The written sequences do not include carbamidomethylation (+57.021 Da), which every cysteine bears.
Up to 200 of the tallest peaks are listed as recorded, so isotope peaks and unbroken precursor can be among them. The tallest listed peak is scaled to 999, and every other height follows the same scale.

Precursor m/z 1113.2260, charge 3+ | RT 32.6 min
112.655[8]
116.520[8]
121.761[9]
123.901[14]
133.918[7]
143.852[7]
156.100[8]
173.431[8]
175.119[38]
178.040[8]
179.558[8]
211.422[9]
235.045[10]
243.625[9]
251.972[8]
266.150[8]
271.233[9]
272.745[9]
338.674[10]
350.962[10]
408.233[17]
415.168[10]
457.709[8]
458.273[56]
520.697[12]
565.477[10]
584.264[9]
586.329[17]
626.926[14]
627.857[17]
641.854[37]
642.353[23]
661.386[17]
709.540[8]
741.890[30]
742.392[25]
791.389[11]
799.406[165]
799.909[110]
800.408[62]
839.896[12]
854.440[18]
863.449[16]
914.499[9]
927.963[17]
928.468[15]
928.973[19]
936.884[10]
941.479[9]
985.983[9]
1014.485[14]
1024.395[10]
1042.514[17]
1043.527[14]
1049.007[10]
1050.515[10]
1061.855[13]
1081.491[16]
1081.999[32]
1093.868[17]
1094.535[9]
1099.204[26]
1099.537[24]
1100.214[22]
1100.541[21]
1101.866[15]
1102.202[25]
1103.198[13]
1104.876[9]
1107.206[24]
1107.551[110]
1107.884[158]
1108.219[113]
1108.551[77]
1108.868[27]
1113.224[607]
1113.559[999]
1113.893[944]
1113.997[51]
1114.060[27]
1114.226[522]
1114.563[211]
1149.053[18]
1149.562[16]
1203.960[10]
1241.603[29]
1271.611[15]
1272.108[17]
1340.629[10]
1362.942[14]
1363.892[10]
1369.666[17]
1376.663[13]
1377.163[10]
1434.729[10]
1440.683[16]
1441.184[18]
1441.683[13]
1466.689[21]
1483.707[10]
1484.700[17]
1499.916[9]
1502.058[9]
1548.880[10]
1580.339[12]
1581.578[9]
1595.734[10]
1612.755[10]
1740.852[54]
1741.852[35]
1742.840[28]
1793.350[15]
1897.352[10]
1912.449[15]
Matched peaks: 175.119 -> y1; 458.273 -> y4; 586.329 -> y5; 854.440 -> y8; 941.479 -> y9; 1042.514 -> y10; 1241.603 -> y12; 1369.666 -> y13; 1483.707 -> y14; 1612.755 -> y15; 1740.852 -> y16; 1061.855 -> y30^3; 408.233 -> b4; 661.386 -> b6; 641.854 -> b13^2; 741.890 -> b15^2; 799.406 -> b16^2; 863.449 -> b17^2; 927.963 -> b18^2; 1049.007 -> b20^2; 1376.663 -> b27^2; 1440.683 -> b28^2; 1466.689 -> y14-NH3; 1595.734 -> y15-NH3; 1107.206 -> parent-H2O^3; 1107.551 -> parent-NH3^3; 1113.224 -> parent^3; 266.150 -> PAP internal; 642.353 -> b13^2 M+1; 742.392 -> b15^2 M+1; 799.909 -> b16^2 M+1; 800.408 -> b16^2 M+2; 928.468 -> b18^2 M+1; 928.973 -> b18^2 M+2; 1107.884 -> parent-NH3^3 M+1; 1108.219 -> parent-NH3^3 M+2; 1108.551 -> parent-NH3^3 M+3; 1113.559 -> parent^3 M+1; 1113.893 -> parent^3 M+2; 1114.226 -> parent^3 M+3; 1377.163 -> b27^2 M+1; 1441.184 -> b28^2 M+1; 1441.683 -> b28^2 M+2; 1484.700 -> y14 M+1; 1741.852 -> y16 M+1
Peptide call: GPPRPRPAPAVGEAEDKENQQATSGPNQPSVR, probability 90%
PTMs: none; Formula: C139H225N47O49; Bond coverage: 16 of 31; From protein: Y-box-binding protein 3 (YBX3, P16989); Location: 295-326; Residues whose order the peaks leave open: G1-P2, P3-R4, P5-R6, P7-E13, A14-E15, Q21-A22, G25-N27, P29-V31

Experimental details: Sample: Homo sapiens. Sample conditions: clinical group: histologically normal; time: adult; material: testis; extract: basic reversed-phase peptide fractionation; method: basic reversed-phase fractionation, LTQ Orbitrap Elite; fraction: 18. The protein sample was treated with trypsin for digestion. Tandem mass spectra were obtained by HCD.